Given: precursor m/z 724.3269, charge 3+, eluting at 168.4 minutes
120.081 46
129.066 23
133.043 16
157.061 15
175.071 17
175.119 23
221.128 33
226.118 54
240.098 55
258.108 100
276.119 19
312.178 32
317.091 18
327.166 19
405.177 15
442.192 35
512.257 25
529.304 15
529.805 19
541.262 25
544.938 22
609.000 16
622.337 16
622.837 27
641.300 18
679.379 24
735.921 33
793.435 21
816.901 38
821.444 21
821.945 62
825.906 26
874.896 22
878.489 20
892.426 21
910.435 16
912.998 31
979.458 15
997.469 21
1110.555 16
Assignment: SSTFPQTDVLSSS[Phospho]LEAEHR, probability 50%; else SSTFPQTDVLSS[Phospho]SLEAEHR, probability 45%; else SSTFPQTDVLS[Phospho]SSLEAEHR, probability 5%
Localization is not certain.
From protein: Vasculin (GPBP1, Q86WP2); Species: Homo sapiens; Precursor neutral mass: 2169.959 Da
Matched peaks (best match): y(1) = 175.12, y(2) = 312.18, y(4) = 512.26, y(5) = 641.30, y(15)++ = 874.90, b(2) = 175.07, b(3) = 276.12, y(8)-H3PO4 = 910.44, y(9)-H3PO4 = 997.47, y(10)-H3PO4 = 1110.56, y(15)-H3PO4++ = 825.91, b(2)-H2O = 157.06, b(3)-H2O = 258.11, b(4)-H2O = 405.18, internal PQT = 327.17, internal PQTD = 442.19, internal PQTDV = 541.26, imm(F) = 120.08

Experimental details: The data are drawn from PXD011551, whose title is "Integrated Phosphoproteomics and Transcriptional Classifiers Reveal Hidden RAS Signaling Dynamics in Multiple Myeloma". Source species: Homo sapiens. Recorded for this sample: health: multiple myeloma; strain: MM.1S; extract: phosphopeptide enrichment (Fe3+-IMAC). The protein sample was treated with trypsin for digestion. Mass spectrometer: Q Exactive Plus. Fragmentation method: HCD.